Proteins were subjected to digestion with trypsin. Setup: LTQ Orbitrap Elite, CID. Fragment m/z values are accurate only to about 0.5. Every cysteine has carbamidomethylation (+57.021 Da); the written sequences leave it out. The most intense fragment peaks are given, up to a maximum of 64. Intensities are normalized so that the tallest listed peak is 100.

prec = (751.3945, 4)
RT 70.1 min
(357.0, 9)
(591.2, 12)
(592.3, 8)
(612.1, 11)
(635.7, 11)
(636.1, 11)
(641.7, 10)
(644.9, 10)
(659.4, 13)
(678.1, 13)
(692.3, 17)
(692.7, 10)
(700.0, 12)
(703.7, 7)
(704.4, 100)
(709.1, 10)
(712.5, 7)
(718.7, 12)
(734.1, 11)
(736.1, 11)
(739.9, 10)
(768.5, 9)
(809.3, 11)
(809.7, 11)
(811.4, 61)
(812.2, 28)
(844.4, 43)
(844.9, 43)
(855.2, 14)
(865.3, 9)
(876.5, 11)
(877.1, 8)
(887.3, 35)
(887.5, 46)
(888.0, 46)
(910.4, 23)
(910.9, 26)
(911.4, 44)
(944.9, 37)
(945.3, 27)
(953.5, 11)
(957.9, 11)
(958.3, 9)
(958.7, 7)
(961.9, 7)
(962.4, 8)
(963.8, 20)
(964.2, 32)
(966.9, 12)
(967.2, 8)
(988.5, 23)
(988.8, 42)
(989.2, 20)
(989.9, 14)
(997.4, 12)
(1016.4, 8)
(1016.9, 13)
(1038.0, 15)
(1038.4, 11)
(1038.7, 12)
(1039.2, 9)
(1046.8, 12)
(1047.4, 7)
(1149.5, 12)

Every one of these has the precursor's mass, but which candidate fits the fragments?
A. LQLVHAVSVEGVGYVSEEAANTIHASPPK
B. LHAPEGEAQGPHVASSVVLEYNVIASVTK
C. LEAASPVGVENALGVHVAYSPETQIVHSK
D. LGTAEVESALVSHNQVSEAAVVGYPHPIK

Candidate D, LGTAEVESALVSHNQVSEAAVVGYPHPIK. Matched b and y ions per candidate: 6 for A, 3 for B, 7 for C and 22 for D.

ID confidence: 0.99
Labelled peaks: y5 591.2; y7 811.4; y8 910.4; y14 2+ 734.1; y16 2+ 855.2; y18 2+ 966.9; y19 2+ 1016.9; y24 3+ 844.9; y25 3+ 887.5; y26 3+ 911.4; y27 3+ 944.9; y28 3+ 964.2; b19 2+ 962.4; b20 2+ 997.4; b21 2+ 1047.4